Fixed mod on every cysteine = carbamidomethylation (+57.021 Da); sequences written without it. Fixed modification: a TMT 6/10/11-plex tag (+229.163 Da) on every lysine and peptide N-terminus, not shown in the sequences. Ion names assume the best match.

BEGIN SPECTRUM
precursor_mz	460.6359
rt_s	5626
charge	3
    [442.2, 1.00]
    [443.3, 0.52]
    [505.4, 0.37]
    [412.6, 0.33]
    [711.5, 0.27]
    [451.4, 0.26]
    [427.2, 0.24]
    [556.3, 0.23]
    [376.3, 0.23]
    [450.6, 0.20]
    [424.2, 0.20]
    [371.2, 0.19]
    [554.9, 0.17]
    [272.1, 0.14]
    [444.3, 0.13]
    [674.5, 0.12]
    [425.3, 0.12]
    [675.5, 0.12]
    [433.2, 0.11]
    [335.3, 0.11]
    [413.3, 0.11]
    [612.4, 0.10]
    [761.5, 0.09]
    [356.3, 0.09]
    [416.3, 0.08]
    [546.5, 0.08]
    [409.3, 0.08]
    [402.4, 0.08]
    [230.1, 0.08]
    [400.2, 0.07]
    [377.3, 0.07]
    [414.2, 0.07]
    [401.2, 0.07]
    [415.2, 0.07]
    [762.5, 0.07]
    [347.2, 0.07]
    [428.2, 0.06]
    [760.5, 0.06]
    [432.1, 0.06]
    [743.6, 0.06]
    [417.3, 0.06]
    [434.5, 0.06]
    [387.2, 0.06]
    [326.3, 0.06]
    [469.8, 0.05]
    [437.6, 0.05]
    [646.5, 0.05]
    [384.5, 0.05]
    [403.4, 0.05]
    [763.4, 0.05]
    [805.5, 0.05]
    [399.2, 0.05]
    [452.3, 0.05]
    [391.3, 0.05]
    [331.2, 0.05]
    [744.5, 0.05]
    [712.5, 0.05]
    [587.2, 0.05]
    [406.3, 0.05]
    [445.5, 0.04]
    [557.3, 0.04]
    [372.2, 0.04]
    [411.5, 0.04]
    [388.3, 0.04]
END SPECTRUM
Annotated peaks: y2 (272.1) | y3 (371.2) | y4 (442.2) | y5 (556.3) | y6++ (335.3) | b4 (612.4) | b5 (711.5) | b5++ (356.3) | b6++ (412.6) | b7++ (469.8) | b8++ (505.4) | b9++ (554.9) | y4-H2O (424.2) | y3 iso1 (372.2) | y5 iso1 (557.3) | b5 iso1 (712.5)
Candidate: LLGVVLNAVPR
Estimated confidence: 99%
Modified residues: only the fixed ones | Molecular formula: C61[13C]4H115N16[15N]O15 | Calculated monoisotopic mass: 1378.8863 Da | Explained intensity: 44% | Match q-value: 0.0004 | Protein: DRTGG domain-containing protein (Synpcc7942_0863, Q31PX6) | Measured neutral mass: 1378.886 Da

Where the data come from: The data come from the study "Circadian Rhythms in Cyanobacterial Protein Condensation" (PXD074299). Biological source: Synechococcus elongatus PCC 7942 = FACHB-805. The study asks how the circadian clock controls glycogen metabolism in the cyanobacterium Synechococcus elongatus PCC 7942, focusing on rhythmic condensation of glycogen synthase GlgA. Cells collected at dawn and dusk were separated into insoluble pellet and soluble supernatant fractions, and their proteomes were compared by TMT-labelled quantitative proteomics. Conditions of this sample: strain: PCC 7942; time: dusk; extract: soluble supernatant fraction. Enzymatic digestion was performed using trypsin. For these measurements the instrument was Orbitrap Fusion Lumos and fragmentation was done by CID. Low-resolution MS/MS; allow 0.5 m/z on fragment masses.